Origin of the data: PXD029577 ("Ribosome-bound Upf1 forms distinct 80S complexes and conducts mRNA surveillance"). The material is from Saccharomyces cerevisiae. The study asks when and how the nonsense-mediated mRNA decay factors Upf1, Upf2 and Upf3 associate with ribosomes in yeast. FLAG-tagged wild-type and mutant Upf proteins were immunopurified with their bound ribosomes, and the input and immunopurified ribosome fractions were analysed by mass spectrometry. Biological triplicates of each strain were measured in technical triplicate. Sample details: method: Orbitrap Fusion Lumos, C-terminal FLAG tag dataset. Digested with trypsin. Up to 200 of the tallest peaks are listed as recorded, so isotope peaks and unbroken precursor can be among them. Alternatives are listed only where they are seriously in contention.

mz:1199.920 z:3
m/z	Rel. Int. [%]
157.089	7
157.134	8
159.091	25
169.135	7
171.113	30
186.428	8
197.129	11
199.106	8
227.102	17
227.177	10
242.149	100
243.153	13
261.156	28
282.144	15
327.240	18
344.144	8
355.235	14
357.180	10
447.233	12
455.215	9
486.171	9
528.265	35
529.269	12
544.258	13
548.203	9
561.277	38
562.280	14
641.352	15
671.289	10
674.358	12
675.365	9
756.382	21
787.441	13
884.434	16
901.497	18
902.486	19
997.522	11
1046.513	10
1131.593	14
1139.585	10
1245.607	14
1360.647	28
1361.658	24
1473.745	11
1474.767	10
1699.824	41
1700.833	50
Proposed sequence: GIAIPTTIDIDQISGGWC[Carbamidomethyl]PEIDDTQNLLNWNK
Probability: 0.90
PTMs: carbamidomethylation on C18; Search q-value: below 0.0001; Source protein: Probable metalloprotease ARX1 (ARX1, Q03862); Position in protein: 88-119; Protein's organism: Saccharomyces cerevisiae; Observed mass: 3596.738 Da; Order not fixed by the main ion series: G1-I2, P5-C18, P19-E20, D23-Q25, N31-K32
Peak annotations:
- 159.091: imm W
- 171.113: b2
- 199.106: PT internal
- 227.102: PE internal
- 227.177: LL internal
- 242.149: b3
- 243.153: b3 isotope
- 261.156: y2
- 327.240: a4
- 344.144: DID internal
- 355.235: b4
- 447.233: y3
- 455.215: PEID internal
- 528.265: PTTID internal
- 529.269: PTTID internal isotope
- 544.258: y4-NH3
- 561.277: y4
- 562.280: y4 isotope
- 641.352: PTTIDI internal
- 671.289: PEIDDT internal
- 674.358: y5
- 675.365: y5 isotope
- 787.441: y6
- 901.497: y7
- 1245.607: y10
- 1360.647: y11
- 1361.658: y11 isotope
- 1473.745: y12
- 1699.824: y14
- 1700.833: y14 isotope